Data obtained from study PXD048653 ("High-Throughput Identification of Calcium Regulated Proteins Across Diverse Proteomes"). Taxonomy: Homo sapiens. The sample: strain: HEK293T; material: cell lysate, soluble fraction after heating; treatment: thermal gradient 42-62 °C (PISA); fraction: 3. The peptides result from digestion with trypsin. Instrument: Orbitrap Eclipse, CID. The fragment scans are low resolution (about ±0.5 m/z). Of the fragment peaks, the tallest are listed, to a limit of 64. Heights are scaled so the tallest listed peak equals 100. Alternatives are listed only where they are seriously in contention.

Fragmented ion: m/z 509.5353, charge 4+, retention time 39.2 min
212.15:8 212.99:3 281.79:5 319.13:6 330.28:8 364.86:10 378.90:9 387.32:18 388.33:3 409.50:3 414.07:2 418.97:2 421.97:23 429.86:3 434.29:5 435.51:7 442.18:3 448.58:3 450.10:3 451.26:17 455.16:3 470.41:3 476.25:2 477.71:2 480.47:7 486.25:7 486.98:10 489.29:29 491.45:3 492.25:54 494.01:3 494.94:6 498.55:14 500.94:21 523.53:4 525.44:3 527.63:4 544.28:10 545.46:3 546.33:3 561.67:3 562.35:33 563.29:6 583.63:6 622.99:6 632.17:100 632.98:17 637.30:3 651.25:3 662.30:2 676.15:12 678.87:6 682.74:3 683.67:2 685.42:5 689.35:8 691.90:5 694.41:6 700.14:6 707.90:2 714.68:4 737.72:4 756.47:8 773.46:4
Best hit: [TMTpro]-EAGPNPSRPTSWK[TMTpro]
Match probability: 99%
Other candidates: n/a
Mods: a TMTpro tag on the N-terminus and a TMTpro tag on K13
Chemical formula: C78[13C]14H145N21[15N]4O26
Monoisotopic mass: 2034.1144 Da
Intensity explained: 49%
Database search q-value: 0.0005
Protein: SAFB-like transcription modulator (SLTM, Q9NWH9)
Measured neutral mass: 2034.112 Da
Explained peaks: b4(2+) = 330.28 | b5(2+) = 387.32 | y8(3+) = 421.97 | y1 = 451.26 | y10(3+) = 492.25 | b3-H2O = 544.28 | b3-H2O M+1 = 545.46 | b3 = 562.35 | b3 M+1 = 563.29 | y8(2+) = 632.17 | y2 = 637.30 | y9(2+) = 689.35 | b5 = 773.46